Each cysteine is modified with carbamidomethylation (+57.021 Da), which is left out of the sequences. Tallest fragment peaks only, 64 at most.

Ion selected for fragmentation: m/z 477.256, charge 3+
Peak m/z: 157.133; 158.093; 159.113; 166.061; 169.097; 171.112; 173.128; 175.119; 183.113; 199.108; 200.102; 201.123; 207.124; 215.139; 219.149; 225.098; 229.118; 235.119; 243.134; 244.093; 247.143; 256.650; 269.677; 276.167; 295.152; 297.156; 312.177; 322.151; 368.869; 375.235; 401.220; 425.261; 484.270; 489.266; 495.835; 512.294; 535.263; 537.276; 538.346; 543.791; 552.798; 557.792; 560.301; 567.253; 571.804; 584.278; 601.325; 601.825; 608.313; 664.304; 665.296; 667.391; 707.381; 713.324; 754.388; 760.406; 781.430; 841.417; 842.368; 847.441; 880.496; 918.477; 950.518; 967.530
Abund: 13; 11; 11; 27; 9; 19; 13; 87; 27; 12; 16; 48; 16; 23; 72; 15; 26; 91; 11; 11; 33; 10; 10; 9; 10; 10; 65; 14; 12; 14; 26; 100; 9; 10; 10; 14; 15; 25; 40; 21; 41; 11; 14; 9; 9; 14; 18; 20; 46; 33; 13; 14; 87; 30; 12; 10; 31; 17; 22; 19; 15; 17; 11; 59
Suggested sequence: IDPHSVNELLHR (confidence 99%)
Modifications: none
Chemical formula: C62H100N20O19
Monoisotopic mass: 1428.7474 Da
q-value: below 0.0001
Taxon: Ruegeria pomeroyi
Stretches of unproven order: I1-D2
Peak labels: 175.119 is y1 +R | 312.177 is y2 +H | 425.261 is y3 +L | 538.346 is y4 +L | 269.677 is y4 2+ | 667.391 is y5 +E | 781.430 is y6 +N | 880.496 is y7 +V | 967.530 is y8 +S | 484.270 is y8 2+ | 552.798 is y9 2+ +H | 368.869 is y9 3+ | 601.325 is y10 2+ +P | 401.220 is y10 3+ | 229.118 is b2 +ID | 158.093 is y1-NH3 | 295.152 is y2-NH3 | 543.791 is y9-H2O 2+ | 201.123 is a2 | 322.151 is internal-PHS | 535.263 is internal-PHSVN | 664.304 is internal-PHSVNE | 601.825 is y10 2+ isotope

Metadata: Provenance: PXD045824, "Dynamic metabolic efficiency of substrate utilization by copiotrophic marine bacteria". Species in the dataset: Alteromonas macleodii and Ruegeria pomeroyi DSS-3. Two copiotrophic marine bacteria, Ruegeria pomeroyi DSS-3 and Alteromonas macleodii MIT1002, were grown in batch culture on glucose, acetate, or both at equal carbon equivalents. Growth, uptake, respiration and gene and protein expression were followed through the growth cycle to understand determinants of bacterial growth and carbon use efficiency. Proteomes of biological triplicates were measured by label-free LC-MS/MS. Sample details: strain: DSS-3; material: cells; medium: acetate. Protease for the digest: trypsin. MS/MS acquired on Orbitrap Fusion.